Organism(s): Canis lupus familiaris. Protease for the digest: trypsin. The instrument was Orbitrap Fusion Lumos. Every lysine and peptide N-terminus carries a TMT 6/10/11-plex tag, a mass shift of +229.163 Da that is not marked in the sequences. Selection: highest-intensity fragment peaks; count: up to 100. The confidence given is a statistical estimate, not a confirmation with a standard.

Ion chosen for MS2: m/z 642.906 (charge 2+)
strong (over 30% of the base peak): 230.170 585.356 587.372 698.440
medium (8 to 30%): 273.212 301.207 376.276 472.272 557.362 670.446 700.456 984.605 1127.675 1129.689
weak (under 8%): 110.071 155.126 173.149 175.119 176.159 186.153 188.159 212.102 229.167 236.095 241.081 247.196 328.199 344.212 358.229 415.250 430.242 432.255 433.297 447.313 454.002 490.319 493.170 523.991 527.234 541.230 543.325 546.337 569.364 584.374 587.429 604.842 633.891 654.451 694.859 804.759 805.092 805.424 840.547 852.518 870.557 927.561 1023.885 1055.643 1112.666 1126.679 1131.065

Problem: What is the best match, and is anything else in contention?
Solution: AGGGLLPGGK, probability 0.99

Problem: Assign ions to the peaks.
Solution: internal PGG = 212.102, tag ion = 230.170, a1 = 273.212, b1 = 301.207, b2 = 358.229, y1 = 376.276, b3 = 415.250, y2 = 433.297, b4 = 472.272, y3 = 490.319, a5 = 557.362, y4-18 = 569.364, b5 = 585.356, y4 = 587.372, a6 = 670.446, b6 = 698.440, y5 = 700.456, b8 = 852.518, y7 = 870.557, y9 = 984.605

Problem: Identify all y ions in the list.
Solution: y1, y2, y3, y4, y5, y7 and y9.

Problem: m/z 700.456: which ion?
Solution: m/z 700.456 is assigned as y5, that is, the last 5 residues (LPGGK), charge 1+.

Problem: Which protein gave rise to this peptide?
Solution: Striatin-interacting protein 1 (A0A8C0N9L8), residues 90 to 99 (shared; other genes: 2).

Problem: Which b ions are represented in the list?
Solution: b1, b2, b3, b4, b5, b6 and b8.